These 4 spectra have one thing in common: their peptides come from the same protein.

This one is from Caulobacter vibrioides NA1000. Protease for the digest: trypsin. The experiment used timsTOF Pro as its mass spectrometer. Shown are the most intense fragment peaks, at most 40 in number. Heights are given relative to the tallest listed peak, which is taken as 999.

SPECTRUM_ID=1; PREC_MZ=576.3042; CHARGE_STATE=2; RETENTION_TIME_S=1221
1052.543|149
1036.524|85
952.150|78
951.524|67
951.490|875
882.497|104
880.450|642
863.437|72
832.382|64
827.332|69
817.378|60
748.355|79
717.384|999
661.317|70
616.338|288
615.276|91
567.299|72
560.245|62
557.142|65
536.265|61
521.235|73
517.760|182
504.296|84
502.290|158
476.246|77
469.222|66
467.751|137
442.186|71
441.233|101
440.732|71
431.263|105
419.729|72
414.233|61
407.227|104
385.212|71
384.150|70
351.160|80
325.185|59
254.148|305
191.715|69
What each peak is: 431.263 y4, 502.290 y5 +A, 616.338 y6 +N, 717.384 y7 +T, 880.450 y8 +Y, 440.732 y8 2+, 951.490 y9 +A, 476.246 y9 2+, 1052.543 y10 +T, 536.265 b5, 414.233 y4-NH3, 863.437 y8-NH3, 517.760 y10-H2O 2+, 254.148 b3-H2O, 817.378 b8-H2O, 567.299 prec-H2O 2+
ID: VTAYTNANLGK
ID confidence: 99%

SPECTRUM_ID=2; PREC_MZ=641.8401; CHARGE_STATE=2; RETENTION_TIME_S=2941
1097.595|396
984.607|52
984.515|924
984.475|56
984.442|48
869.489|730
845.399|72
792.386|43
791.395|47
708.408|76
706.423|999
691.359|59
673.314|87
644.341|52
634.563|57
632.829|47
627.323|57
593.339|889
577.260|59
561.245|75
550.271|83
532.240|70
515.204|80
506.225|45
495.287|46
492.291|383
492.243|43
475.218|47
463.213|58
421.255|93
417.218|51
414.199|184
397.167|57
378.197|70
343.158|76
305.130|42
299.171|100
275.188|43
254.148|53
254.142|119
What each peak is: 421.255 y3 +FVR, 492.291 y4 +A, 593.339 y5 +T, 706.423 y6 +L, 869.489 y7 +Y, 984.515 y8 +D, 1097.595 y9 +I, 299.171 b3 +ANI, 414.199 b4 +D, 577.260 b5 +Y, 791.395 b7 +LT, 397.167 b4-NH3, 673.314 b6-NH3, 845.399 b8-NH3, 343.158 int. NID, 506.225 int. NIDY
ID: ANIDYLTAFVR
ID confidence: 99%

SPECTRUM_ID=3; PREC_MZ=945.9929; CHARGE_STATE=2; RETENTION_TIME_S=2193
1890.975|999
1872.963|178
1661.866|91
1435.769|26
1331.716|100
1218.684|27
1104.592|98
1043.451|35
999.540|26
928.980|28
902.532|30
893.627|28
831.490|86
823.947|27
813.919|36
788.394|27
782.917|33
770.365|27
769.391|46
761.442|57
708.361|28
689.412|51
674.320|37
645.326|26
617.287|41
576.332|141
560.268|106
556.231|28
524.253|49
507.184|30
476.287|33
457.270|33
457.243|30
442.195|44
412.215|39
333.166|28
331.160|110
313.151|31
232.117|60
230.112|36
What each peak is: 576.332 y5, 689.412 y6 +L, 831.490 y8 +AA, 902.532 y9 +A, 1104.592 y11 +SD, 1331.716 y14 +GGL, 1661.866 y17 +TQT, 230.112 b2 +TQ, 331.160 b3 +T, 560.268 b5 +QT, 617.287 b6 +G, 674.320 b7 +G, 457.270 y4-H2O, 999.540 y10-H2O, 708.361 y15-NH3 2+, 313.151 b3-H2O, 442.195 b4-NH3, 769.391 b8-H2O, 770.365 b8-NH3, 1043.451 b11-NH3, 1890.975 prec
ID: TQTQTGGLSDAAALTNTLK
ID confidence: 99%

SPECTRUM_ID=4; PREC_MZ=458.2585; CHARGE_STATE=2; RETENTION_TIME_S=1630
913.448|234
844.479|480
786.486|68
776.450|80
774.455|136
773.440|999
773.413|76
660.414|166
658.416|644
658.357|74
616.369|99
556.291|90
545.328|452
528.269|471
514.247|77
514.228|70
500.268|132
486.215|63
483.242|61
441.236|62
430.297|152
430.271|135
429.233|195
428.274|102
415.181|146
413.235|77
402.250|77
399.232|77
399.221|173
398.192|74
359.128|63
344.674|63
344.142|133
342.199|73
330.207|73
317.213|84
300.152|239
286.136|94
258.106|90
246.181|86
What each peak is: 246.181 y2 +VK, 317.213 y3 +A, 430.297 y4 +L, 545.328 y5 +D, 658.416 y6 +I, 773.440 y7 +D, 844.479 y8 +A, 258.106 b3 +AAD, 486.215 b5 +ID, 300.152 int. ADI, 342.199 int. IDL, 344.142 int. DID, 399.221 int. DLAV, 413.235 int. IDLA, 415.181 int. ADID
ID: AADIDLAVK
ID confidence: 99%

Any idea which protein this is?
S-layer protein (rsaA, P35828).

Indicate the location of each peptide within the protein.
VTAYTNANLGK (9-19), TQTQTGGLSDAAALTNTLK (34-52), ANIDYLTAFVR (167-177), AADIDLAVK (185-193).

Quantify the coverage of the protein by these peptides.
50/1026 residues (5%).